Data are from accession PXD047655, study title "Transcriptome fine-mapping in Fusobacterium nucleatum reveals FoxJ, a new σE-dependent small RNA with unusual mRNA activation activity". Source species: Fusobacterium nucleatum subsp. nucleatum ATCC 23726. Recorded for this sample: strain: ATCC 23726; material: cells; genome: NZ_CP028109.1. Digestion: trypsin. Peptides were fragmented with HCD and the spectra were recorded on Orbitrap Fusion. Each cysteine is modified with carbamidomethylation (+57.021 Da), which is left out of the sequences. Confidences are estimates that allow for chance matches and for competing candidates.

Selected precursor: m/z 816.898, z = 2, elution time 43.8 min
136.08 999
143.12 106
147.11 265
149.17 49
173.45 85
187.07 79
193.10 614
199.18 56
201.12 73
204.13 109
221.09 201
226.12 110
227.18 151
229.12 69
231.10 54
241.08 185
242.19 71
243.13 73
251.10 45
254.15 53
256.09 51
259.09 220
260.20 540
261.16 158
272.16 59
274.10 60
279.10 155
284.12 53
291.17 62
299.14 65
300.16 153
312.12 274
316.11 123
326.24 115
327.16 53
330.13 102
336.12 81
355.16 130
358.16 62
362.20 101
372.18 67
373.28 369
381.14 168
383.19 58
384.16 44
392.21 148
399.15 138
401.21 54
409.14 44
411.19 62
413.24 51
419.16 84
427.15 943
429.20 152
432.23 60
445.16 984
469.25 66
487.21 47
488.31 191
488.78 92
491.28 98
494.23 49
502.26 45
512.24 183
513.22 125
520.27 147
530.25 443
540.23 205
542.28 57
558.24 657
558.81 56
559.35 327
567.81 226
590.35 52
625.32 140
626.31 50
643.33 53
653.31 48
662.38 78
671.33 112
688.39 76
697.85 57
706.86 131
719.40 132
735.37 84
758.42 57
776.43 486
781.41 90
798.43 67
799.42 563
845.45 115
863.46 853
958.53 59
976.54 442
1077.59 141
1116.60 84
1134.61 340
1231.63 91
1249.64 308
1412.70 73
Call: GYYDGTLSGGK[+14.0157]GTTGGK (good)
Formula: C70H109N19O26
Theoretical neutral mass: 1631.7791 Da
Bond coverage: 14 of 16
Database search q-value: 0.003
Protein's organism: Fusobacterium nucleatum
Precursor neutral mass: 1631.781 Da
Order taken from the database: G1-Y2, G12-T13
Assignments: Imm-Y at 136.08, y1 at 147.11, a2 at 193.10, y2 at 204.13, b2 at 221.09, internal-GTL-H2O at 254.15, internal-DGT-H2O at 256.09, y3 at 261.16, internal-GTL at 272.16, internal-DGT at 274.10, internal-YDG at 336.12, y4 at 362.20, b3 at 384.16, y10^2 at 432.23, y11^2 at 488.78, y6-H2O at 502.26, y6 at 520.27, y13-H2O^2 at 558.81, y13^2 at 567.81, y14^2 at 625.32, y7 at 662.38, y15-H2O^2 at 697.85, y15^2 at 706.86, y8 at 719.40, y9-H2O at 758.42, y9 at 776.43, y10-H2O at 845.45, y10 at 863.46, y11-H2O at 958.53, y11 at 976.54, y12 at 1077.59, y13-H2O at 1116.60, y13 at 1134.61, y14-H2O at 1231.63, y14 at 1249.64, y15 at 1412.70